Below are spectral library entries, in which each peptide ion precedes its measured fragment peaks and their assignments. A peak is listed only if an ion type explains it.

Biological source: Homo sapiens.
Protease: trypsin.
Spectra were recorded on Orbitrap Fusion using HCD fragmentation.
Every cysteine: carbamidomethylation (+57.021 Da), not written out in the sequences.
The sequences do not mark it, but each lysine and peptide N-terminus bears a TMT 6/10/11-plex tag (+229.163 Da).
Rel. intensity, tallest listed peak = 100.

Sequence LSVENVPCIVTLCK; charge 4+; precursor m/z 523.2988
1122.608,7 "y7"
962.593,8 "y6"
871.498,27 "b6"
849.503,28 "y5"
843.513,8 "a6"
772.438,100 "b5"
750.439,44 "y4"
744.443,11 "a5"
658.396,60 "b4"
649.394,33 "y3"
536.306,96 "y2"
529.353,46 "b3"
501.359,12 "a3"
470.240,11 "VPCI internal"
430.286,38 "b2"
376.276,48 "y1"
371.175,44 "PCI internal"
343.253,11 "b1"
274.122,11 "CI internal"
268.657,12 "y2(2+)"
258.090,88 "PC internal"
246.128,12 "CI-CO internal"
230.170,34 "whole tag"
230.096,32 "PC-CO internal"
133.043,14 "immonium C(cam)"
Match probability: 0.99